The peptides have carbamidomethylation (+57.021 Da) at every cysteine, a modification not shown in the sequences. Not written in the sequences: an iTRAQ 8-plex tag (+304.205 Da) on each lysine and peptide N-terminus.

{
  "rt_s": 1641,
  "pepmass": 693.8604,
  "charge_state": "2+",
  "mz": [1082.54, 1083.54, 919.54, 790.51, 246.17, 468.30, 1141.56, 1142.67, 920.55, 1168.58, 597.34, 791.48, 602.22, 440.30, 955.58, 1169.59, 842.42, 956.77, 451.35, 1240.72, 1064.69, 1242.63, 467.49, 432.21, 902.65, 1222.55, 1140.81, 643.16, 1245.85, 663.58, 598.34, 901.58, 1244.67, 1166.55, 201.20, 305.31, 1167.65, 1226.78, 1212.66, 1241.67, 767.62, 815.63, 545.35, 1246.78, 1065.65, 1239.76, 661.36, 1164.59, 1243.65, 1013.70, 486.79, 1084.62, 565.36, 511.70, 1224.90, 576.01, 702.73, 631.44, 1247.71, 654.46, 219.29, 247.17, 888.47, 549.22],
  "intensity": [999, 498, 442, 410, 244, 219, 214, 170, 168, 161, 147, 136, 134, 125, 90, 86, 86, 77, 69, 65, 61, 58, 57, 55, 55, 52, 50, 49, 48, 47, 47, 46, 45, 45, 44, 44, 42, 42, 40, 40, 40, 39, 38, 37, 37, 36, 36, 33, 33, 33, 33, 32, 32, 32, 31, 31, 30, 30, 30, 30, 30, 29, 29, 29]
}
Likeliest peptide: YETSGIGEAR (prob. 0.99)
Monoisotopic mass: 1385.7094 Da | Bonds covered: 7 of 9 | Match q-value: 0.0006 | Measured neutral mass: 1385.706 Da | Residues whose order the peaks leave open: T3-S4, G7-E8
Assignments:
ion	m/z
y2	246.17
y4	432.21
y5	545.35
y6	602.22
y8	790.51
y9	919.54
b1	468.30
b2	597.34
b5	842.42
b6	955.58
b8	1141.56
b9	1212.66
a1	440.30
b2 13C	598.34
y8 13C	791.48
y9 13C	920.55
b8 13C	1142.67

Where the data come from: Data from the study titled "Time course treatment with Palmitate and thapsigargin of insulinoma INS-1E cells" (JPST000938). Organism of origin: Rattus rattus. Digest: trypsin. Spectra from LTQ Orbitrap Velos, fragmentation method CID. Fragments were measured at unit resolution, so match them within 0.5 m/z.